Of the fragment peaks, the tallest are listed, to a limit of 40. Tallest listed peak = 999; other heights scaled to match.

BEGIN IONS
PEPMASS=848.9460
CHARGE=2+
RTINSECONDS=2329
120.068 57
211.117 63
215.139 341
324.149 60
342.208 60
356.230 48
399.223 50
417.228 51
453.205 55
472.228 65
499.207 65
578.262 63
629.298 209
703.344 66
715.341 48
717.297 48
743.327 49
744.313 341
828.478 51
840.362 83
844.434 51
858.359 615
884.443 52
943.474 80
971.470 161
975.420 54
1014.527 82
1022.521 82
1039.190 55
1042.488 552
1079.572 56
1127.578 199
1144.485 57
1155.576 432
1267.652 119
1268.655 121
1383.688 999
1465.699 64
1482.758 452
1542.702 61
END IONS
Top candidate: DIREDDNIAIIDVPV (firm, 99%)
Modifications: none | Elemental formula: C73H121N19O27 | Matched intensity: 74% | Bonds covered: 9 of 14 | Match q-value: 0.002 | Protein match: Integral membrane protein 2A (ITM2A, O43736) | Taxon: Homo sapiens | Precursor neutral mass: 1695.877 Da | Stretches of unproven order: D1-D5, P14-V15
Fragment assignments: y(2) (215.139), internal-IID (342.208), b(5) (629.298), b(6) (744.313), b(7)-H2O (840.362), b(7) (858.359), b(8) (971.470), b(9) (1042.488), a(10) (1127.578), b(10) (1155.576), b(11) (1268.655), b(12) (1383.688), b(13)-NH3 (1465.699), b(13) (1482.758)

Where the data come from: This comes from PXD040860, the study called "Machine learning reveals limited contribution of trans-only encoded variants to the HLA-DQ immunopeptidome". Sample: Homo sapiens. Experimental condition: run type: fraction series; strain: IHW09063; material: HLA-homozygous B lymphoblastoid cells; medium: RPMI with 15% fetal bovine serum and sodium pyruvate; extract: HLA-DQ-bound peptides (SPVL3 antibody affinity eluate); fraction: RP-HPLC fraction 24. The peptides were not produced by a protease digestion step. Mass spectrometer: TripleTOF 5600.